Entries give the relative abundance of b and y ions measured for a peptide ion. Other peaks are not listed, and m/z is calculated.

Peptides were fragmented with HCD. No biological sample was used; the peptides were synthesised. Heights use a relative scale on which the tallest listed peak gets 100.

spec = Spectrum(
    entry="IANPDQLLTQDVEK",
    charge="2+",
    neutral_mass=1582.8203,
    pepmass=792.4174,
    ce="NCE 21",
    mz=[147.113, 185.128, 276.155, 299.171, 375.224, 396.224, 490.251, 511.251, 537.295, 594.809, 618.309, 639.310, 643.335, 700.357, 719.357, 735.875, 752.394, 832.441, 865.478, 945.525, 966.525, 1073.584, 1094.584, 1188.611, 1209.611, 1285.663, 1308.679, 1399.706, 1437.722, 1470.743],
    intensity=[4, 13, 6, 40, 3, 1, 7, 4, 1, 1, 7, 7, 64, 100, 23, 9, 10, 21, 9, 11, 2, 7, 2, 4, 2, 53, 2, 6, 2, 2],
    annotation=["y1", "b2", "y2", "b3", "y3", "b4", "y4", "b5", "y9++", "y10++", "y5", "b6", "y11++", "y12++", "y6", "y13++", "b7", "y7", "b8", "y8", "b9", "y9", "b10", "y10", "b11", "y11", "b12", "y12", "b13", "y13"]
)

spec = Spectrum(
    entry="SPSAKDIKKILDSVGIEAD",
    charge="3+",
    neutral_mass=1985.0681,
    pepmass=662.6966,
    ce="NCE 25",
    mz=[134.045, 185.092, 205.082, 272.124, 334.124, 343.161, 414.235, 447.209, 471.256, 478.282, 504.230, 534.824, 586.283, 591.366, 648.880, 690.330, 692.396, 699.367, 700.903, 741.930, 770.441, 805.357, 822.464, 826.983, 891.504, 901.499, 927.023, 955.557, 1068.641],
    intensity=[31, 3, 59, 1, 14, 1, 1, 1, 2, 2, 3, 2, 7, 5, 6, 1, 3, 2, 5, 20, 36, 1, 1, 63, 100, 2, 15, 1, 1],
    annotation=["y1", "b2", "y2", "b3", "y3", "b4", "b8++", "y4", "b5", "b9++", "y5", "b10++", "b6", "b11++", "b12++", "y7", "b13++", "b7", "y13++", "b14++", "b15++", "y8", "y15++", "b16++", "b17++", "y17++", "b18++", "b9", "b10"]
)

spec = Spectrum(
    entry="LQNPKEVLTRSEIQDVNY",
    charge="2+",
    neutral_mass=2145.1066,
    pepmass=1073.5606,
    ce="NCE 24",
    mz=[242.150, 296.124, 356.193, 638.278, 710.383, 751.362, 754.925, 809.452, 818.954, 876.468, 895.968, 922.536, 926.002, 952.989, 983.024, 1017.019, 1179.684, 1224.585, 1337.670, 1436.738, 1508.843, 1565.781, 1636.902, 1790.928],
    intensity=[10, 5, 8, 12, 6, 3, 5, 7, 25, 63, 24, 5, 100, 26, 63, 3, 4, 9, 5, 7, 8, 3, 4, 5],
    annotation=["b2", "y2", "b3", "y5", "b6", "y6", "b13++", "b7", "b14++", "b15++", "y15++", "b8", "b16++", "y16++", "b17++", "y17++", "b10", "y10", "y11", "y12", "b13", "y13", "b14", "y15"]
)

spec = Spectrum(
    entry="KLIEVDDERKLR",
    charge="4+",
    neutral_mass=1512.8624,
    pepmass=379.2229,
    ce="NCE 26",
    mz=[175.119, 191.471, 234.485, 242.186, 242.660, 272.828, 286.703, 288.203, 311.170, 344.193, 351.224, 355.270, 408.738, 416.298, 424.902, 466.251, 471.743, 484.313, 515.786, 580.307, 583.381, 636.849, 698.408],
    intensity=[3, 2, 2, 4, 1, 3, 3, 1, 4, 4, 28, 13, 27, 1, 1, 100, 2, 22, 37, 11, 2, 1, 1],
    annotation=["y1", "y4+++", "y5+++", "b2", "b4++", "y6+++", "y4++", "y2", "y7+++", "y8+++", "y5++", "b3", "y6++", "y3", "y10+++", "y7++", "b8++", "b4", "y8++", "y9++", "b5", "y10++", "b6"]
)

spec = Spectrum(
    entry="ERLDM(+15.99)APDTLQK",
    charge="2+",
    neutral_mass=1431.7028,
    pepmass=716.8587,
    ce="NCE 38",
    mz=[147.113, 275.171, 286.151, 366.671, 388.255, 399.235, 489.303, 514.262, 523.235, 661.297, 701.383, 732.334, 944.414, 1045.462, 1158.546, 1286.604],
    intensity=[61, 47, 26, 3, 14, 9, 30, 100, 19, 28, 18, 100, 87, 58, 22, 5],
    annotation=["y1", "y2", "b2", "b6++", "y3", "b3", "y4", "b4", "b9++", "b5", "y6", "b6", "b8", "b9", "b10", "b11"]
)

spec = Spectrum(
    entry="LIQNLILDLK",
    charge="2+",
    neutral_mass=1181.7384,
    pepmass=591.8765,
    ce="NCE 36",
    mz=[147.113, 227.175, 260.197, 355.234, 375.224, 469.277, 488.308, 582.361, 601.392, 714.476, 828.519, 956.578],
    intensity=[43, 38, 100, 5, 36, 21, 74, 7, 45, 31, 48, 55],
    annotation=["y1", "b2", "y2", "b3", "y3", "b4", "y4", "b5", "y5", "y6", "y7", "y8"]
)

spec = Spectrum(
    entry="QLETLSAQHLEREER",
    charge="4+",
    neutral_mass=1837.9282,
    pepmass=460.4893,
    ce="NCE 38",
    mz=[175.119, 304.162, 323.502, 359.678, 416.220, 433.204, 484.749, 548.778, 584.297, 589.305, 627.813, 672.356, 684.355],
    intensity=[47, 40, 4, 3, 18, 8, 48, 16, 28, 3, 100, 9, 23],
    annotation=["y1", "y2", "y7+++", "y5++", "y6++", "y3", "y7++", "y8++", "y9++", "y4", "y10++", "b6", "y11++"]
)

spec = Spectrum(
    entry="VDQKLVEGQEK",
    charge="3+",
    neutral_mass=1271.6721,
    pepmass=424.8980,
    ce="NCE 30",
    mz=[147.113, 215.103, 276.155, 343.161, 404.214, 461.235, 465.766, 471.256, 529.796, 584.340, 587.309, 590.278, 683.409, 689.346, 802.430, 930.525],
    intensity=[20, 17, 14, 5, 4, 50, 34, 5, 17, 21, 100, 71, 3, 58, 67, 22],
    annotation=["y1", "b2", "y2", "b3", "y3", "y4", "y8++", "b4", "y9++", "b5", "y10++", "y5", "b6", "y6", "y7", "y8"]
)

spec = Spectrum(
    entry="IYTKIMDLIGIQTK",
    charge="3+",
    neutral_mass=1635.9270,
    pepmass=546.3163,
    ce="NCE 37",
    mz=[147.113, 248.160, 277.155, 330.208, 376.219, 378.202, 433.228, 489.303, 506.297, 546.325, 619.381, 630.373, 659.409, 680.897, 750.422, 762.429, 772.493, 865.449, 887.520, 978.533, 1018.560, 1131.644, 1259.739],
    intensity=[6, 22, 7, 1, 15, 2, 1, 8, 7, 100, 6, 3, 19, 1, 3, 1, 6, 14, 8, 6, 13, 8, 1],
    annotation=["y1", "y2", "b2", "y6++", "y3", "b3", "b7++", "y4", "b4", "y5", "b5", "y11++", "y6", "y12++", "b6", "y13++", "y7", "b7", "y8", "b8", "y9", "y10", "y11"]
)

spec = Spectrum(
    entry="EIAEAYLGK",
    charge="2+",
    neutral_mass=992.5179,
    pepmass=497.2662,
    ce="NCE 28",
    mz=[147.113, 204.134, 243.134, 276.163, 314.171, 317.218, 340.684, 376.203, 432.745, 443.214, 480.282, 514.251, 551.319, 677.314, 680.361, 751.398, 864.483],
    intensity=[3, 30, 13, 1, 2, 26, 1, 8, 2, 1, 27, 1, 73, 1, 42, 100, 2],
    annotation=["y1", "y2", "b2", "y5++", "b3", "y3", "y6++", "y7++", "y8++", "b4", "y4", "b5", "y5", "b6", "y6", "y7", "y8"]
)

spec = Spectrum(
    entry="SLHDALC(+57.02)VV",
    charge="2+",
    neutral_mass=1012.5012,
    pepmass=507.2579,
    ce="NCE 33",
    mz=[118.086, 217.155, 262.627, 319.169, 338.182, 377.185, 399.184, 453.209, 524.246, 637.330, 797.361, 896.429],
    intensity=[48, 24, 1, 6, 15, 3, 6, 28, 78, 100, 61, 9],
    annotation=["y1", "y2", "b5++", "b6++", "b3", "y3", "b7++", "b4", "b5", "b6", "b7", "b8"]
)

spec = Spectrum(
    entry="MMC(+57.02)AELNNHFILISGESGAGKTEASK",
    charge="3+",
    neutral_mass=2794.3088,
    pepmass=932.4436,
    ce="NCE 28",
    mz=[147.113, 263.088, 305.182, 423.119, 624.752, 661.333, 848.447, 935.479, 1087.066, 1121.543, 1208.575, 1321.659, 1361.580, 1434.743, 1547.828],
    intensity=[57, 35, 29, 49, 41, 37, 64, 56, 43, 62, 100, 45, 33, 37, 36],
    annotation=["y1", "b2", "y3", "b3", "b10++", "y14++", "y9", "y10", "y21++", "y12", "y13", "y14", "b11", "y15", "y16"]
)